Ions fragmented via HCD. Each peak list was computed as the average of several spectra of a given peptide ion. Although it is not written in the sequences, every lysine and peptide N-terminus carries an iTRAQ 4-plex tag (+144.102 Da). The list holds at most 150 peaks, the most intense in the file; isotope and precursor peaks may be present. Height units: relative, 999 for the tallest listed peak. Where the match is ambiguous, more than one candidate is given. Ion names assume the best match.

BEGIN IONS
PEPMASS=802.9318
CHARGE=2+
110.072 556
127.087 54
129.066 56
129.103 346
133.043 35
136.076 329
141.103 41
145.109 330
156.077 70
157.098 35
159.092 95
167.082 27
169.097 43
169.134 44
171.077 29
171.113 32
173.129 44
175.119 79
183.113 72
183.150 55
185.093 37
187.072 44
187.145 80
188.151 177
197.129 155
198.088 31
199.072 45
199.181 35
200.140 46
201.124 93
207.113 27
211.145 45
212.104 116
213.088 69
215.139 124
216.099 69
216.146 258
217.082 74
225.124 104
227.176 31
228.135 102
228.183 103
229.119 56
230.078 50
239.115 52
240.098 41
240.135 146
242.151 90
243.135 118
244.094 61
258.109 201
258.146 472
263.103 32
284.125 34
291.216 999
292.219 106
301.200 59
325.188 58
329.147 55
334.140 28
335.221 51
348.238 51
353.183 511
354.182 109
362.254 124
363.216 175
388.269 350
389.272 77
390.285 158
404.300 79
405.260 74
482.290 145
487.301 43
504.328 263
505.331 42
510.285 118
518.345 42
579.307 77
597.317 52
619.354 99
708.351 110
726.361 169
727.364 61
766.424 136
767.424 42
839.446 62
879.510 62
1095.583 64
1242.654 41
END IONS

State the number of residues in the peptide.
Length: 11 residues.

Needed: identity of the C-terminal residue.
It is lysine (K).

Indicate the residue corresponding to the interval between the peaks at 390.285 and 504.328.
Observed 114.043, residue mass 114.043, matched to asparagine (N).

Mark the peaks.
{"291.216": "y1 +K", "390.285": "y2 +V", "504.328": "y3 +N", "619.354": "y4 +D", "766.424": "y5 +F", "879.510": "y6 +I", "1095.583": "y8 +SE", "1242.654": "y9 +F", "216.146": "b1 +A", "363.216": "b2 +F", "510.285": "b3 +F", "597.317": "b4 +S", "726.361": "b5 +E", "839.446": "b6 +I", "487.301": "y3-NH3", "579.307": "b4-H2O", "708.351": "b5-H2O", "188.151": "a1", "335.221": "a2", "482.290": "a3", "329.147": "int(DNV)", "145.109": "tag ion", "292.219": "y1 M+1", "505.331": "y3 M+1", "727.364": "b5 M+1", "767.424": "y5 M+1"}

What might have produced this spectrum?
* AFFSEIFDNVK - 99%

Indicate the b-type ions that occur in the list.
b1, b2, b3, b4, b5 and b6.

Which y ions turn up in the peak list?
y1, y2, y3, y4, y5, y6, y8 and y9.